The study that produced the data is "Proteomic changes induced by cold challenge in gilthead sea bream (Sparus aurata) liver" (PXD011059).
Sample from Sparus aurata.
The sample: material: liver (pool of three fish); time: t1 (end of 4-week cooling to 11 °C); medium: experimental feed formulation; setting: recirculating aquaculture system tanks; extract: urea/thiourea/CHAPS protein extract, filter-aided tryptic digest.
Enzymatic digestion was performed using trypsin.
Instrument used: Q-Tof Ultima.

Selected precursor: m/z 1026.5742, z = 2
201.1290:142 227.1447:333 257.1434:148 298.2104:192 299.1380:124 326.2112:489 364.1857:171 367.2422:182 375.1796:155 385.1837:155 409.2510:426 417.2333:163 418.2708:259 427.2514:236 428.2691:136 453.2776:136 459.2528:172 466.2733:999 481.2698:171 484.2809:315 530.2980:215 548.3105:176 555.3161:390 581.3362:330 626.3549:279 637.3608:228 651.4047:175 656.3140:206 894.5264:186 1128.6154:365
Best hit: (+27.99)-VVVTGAAGQIAYSLLYSIAK
P(correct): 90%
Molecular formula: C95H154N22O28 | Explained intensity: 67% | Bond coverage: 10 of 19 | Measured neutral mass: 2051.134 Da
Assignments:
* 201.1290 = y2-NH3
* 227.1447 = b2
* 298.2104 = a3
* 326.2112 = b3
* 364.1857 = internal YSL
* 409.2510 = b4-H2O
* 418.2708 = y4
* 427.2514 = b4
* 466.2733 = b5-H2O
* 484.2809 = b5
* 555.3161 = b6
* 581.3362 = y5
* 626.3549 = b7
* 894.5264 = y8
* 1128.6154 = y10